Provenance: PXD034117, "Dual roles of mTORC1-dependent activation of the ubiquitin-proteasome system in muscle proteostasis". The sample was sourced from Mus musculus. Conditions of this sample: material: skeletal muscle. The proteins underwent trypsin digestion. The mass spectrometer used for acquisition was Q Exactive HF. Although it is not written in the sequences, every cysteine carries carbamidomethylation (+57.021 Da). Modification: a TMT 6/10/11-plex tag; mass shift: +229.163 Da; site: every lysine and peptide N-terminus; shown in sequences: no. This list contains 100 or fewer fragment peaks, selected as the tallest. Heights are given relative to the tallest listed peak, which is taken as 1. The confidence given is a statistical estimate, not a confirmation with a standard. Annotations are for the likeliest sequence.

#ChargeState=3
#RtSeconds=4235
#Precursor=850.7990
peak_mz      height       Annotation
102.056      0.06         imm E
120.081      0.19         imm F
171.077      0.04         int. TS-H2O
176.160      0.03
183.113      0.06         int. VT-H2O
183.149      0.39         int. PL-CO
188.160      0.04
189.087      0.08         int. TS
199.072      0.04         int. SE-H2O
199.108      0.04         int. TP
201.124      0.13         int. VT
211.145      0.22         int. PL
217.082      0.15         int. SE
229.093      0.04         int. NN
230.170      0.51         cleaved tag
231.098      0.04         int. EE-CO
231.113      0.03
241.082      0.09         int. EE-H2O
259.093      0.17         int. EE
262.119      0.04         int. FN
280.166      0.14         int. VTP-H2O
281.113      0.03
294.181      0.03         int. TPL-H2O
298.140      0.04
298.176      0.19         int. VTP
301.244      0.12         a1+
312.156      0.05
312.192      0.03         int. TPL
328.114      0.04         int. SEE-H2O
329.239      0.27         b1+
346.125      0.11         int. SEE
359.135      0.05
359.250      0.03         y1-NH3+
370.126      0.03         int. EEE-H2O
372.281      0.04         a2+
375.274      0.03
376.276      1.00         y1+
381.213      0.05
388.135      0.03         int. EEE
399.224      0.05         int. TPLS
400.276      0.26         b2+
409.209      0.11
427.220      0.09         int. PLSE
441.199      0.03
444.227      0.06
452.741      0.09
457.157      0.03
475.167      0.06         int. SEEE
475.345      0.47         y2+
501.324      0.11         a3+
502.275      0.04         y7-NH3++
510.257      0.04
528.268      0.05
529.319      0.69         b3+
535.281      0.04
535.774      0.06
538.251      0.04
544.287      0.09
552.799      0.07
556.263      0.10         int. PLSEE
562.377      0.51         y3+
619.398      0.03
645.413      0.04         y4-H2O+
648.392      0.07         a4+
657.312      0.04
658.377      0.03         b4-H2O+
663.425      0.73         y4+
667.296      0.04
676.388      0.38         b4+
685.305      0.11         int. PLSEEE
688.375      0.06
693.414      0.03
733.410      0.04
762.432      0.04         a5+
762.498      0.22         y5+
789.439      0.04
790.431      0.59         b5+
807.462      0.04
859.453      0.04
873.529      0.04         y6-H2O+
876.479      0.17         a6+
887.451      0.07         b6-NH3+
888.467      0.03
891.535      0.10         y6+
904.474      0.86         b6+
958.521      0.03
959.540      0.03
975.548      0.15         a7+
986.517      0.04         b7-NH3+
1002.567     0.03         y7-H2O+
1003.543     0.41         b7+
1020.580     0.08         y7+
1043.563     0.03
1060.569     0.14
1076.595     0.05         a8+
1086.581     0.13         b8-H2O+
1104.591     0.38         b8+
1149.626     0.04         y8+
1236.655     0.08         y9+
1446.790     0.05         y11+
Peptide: VAEFNNVTPLSEEEVTSVK - 99%
Molecular formula: C107[13C]8H186N24[15N]2O38; Mass error: +4.8 ppm; Matched intensity: 87%; Bond coverage: 17 of 18; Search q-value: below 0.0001; Organism: Mus musculus; Precursor neutral mass: 2549.375 Da